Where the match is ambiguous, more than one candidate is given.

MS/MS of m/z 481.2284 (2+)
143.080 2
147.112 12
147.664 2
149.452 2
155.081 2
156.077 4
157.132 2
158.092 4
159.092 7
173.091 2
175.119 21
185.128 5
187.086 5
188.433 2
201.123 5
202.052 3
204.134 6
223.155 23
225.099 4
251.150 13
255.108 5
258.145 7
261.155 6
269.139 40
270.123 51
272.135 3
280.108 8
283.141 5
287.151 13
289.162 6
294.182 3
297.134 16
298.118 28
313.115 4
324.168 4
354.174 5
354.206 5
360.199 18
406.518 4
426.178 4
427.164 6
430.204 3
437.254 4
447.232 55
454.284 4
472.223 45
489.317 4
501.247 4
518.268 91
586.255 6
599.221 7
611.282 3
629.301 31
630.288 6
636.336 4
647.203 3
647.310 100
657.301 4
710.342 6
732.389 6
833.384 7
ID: QWEASANR (0.99)
Calculated monoisotopic mass: 960.4413 Da
Matched intensity: 61%
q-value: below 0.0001
Source protein: Maltoporin (lamB, Q6MNL8)
Precursor neutral mass: 960.442 Da
Stretches of unproven order: none
Annotation: y(1)-NH3 at 158.092, imm W at 159.092, y(1) at 175.119, y(2)-NH3 at 272.135, a(2) at 287.151, y(2) at 289.162, b(2)-H2O at 297.134, b(2)-NH3 at 298.118, y(3) at 360.199, b(3)-H2O at 426.178, b(3)-NH3 at 427.164, y(4)-NH3 at 430.204, y(4) at 447.232, precursor-H2O++ at 472.223, y(5) at 518.268, y(6)-H2O at 629.301, y(6)-NH3 at 630.288, y(6) at 647.310, y(7) at 833.384

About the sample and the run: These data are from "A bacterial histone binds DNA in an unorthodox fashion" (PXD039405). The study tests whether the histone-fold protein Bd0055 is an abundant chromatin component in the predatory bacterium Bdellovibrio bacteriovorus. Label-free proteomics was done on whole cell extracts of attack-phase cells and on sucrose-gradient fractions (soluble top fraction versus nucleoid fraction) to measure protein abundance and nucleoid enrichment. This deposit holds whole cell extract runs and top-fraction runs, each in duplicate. Conditions of this sample: organism: Bdellovibrio bacteriovorus; material: cells; extract: whole cell extract; method: Q Exactive, HCD, 120 min gradient. Digested with trypsin. Peptide fragmentation: HCD.